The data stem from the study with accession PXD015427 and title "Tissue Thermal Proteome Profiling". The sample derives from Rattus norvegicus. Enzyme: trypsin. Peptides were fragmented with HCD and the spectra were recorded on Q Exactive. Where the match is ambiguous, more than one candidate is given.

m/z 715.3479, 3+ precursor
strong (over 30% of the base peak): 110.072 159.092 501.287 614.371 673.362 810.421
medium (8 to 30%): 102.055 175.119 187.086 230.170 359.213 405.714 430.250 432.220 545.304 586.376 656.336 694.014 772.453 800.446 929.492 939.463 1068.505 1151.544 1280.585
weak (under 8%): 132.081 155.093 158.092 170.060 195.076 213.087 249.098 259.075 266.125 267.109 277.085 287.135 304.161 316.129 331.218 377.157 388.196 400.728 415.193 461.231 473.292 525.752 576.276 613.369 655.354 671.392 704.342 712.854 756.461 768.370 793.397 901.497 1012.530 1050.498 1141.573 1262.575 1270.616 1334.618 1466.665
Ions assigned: 175.12 = y1 +R | 304.16 = y2 +E | 432.22 = y3 +Q | 545.30 = y4 +L | 673.36 = y5 +Q | 810.42 = y6 +H | 405.71 = y6(2+) | 939.46 = y7 +E | 1068.51 = y8 +E | 359.21 = b1 +(+229.16)-E | 430.25 = b2 +A | 501.29 = b3 +A | 614.37 = b4 +L | 800.45 = b5 +W | 929.49 = b6 +E | 1334.62 = b9 +M(+15.99)EE | 158.09 = y1-NH3 | 287.14 = y2-NH3 | 415.19 = y3-NH3 | 655.35 = y5-H2O | 656.34 = y5-NH3 | 793.40 = y6-NH3 | 461.23 = y7-H2O(2+) | 1050.50 = y8-H2O | 525.75 = y8-H2O(2+) | 1151.54 = y9-CH4SO | 1280.59 = y10-CH4SO | 1466.67 = y11-CH4SO | 1012.53 = b7-CH4SO | 1141.57 = b8-CH4SO | 1270.62 = b9-CH4SO | 331.22 = a1 | 473.29 = a3 | 586.38 = a4 | 772.45 = a5 | 901.50 = a6 | 694.01 = precursor-CH4SO(3+) | 249.10 = EH-H2O internal | 259.08 = EM(+15.99)-H2O internal | 266.13 = HQ internal | 267.11 = EH internal | 277.09 = EM(+15.99) internal | 316.13 = WE internal | 102.06 = imm(E) | 110.07 = imm(H) | 159.09 = imm(W) | 230.17 = whole tag
Peptide: (+229.16)-EAALWEM(+15.99)EEHQLQER (99%)
Elemental formula: C89[13C]4H143N24[15N]O31S
Theoretical neutral mass: 2143.0207 Da
Mass error: +0.5 ppm
Explained intensity: 91%
Order not shown by the fragments: none